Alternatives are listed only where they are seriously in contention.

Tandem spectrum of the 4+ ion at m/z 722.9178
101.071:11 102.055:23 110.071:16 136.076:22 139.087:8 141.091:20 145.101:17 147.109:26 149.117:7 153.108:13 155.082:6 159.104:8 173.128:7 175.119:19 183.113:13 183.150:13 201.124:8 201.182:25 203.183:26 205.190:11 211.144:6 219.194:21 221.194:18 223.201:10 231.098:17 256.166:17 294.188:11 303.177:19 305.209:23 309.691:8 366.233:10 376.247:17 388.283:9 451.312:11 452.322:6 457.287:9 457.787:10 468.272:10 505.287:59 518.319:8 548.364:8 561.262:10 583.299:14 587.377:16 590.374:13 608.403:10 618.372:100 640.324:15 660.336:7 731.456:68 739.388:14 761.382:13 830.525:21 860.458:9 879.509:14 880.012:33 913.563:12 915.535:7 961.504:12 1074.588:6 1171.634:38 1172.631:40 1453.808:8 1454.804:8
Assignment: [iTRAQ8plex]-AELLVTEAPGK[iTRAQ8plex]PITVTVEEQR 0.99
Mods: an iTRAQ 8-plex tag on the N-terminus and an iTRAQ 8-plex tag on K11
Calculated mass: 2887.6480 Da
Matched intensity: 47%
Bond coverage: 15 of 20
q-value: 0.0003
Stretches of unproven order: T6-A8, P9-K11
Peaks accounted for:
m/z 101.071: immonium Q
m/z 102.055: immonium E
m/z 175.119: y1
m/z 303.177: y2
m/z 376.247: b1
m/z 505.287: b2
m/z 561.262: y4
m/z 590.374: a3
m/z 618.372: b3
m/z 660.336: y5
m/z 731.456: b4
m/z 761.382: y6
m/z 830.525: b5
m/z 860.458: y7
m/z 879.509: y13^2
m/z 913.563: b6-H2O
m/z 961.504: y8
m/z 1074.588: y9
m/z 1171.634: y10
m/z 1172.631: y10 M+1

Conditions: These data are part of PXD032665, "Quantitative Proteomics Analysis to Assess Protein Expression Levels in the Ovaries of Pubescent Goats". Species sampled: Capra hircus. Conditions of this sample: strain: Anhui white goat; material: ovary; itraq mix: prepubertal and pubertal ovaries. Digestion of the proteins employed trypsin. The experiment used Q Exactive HF as its mass spectrometer.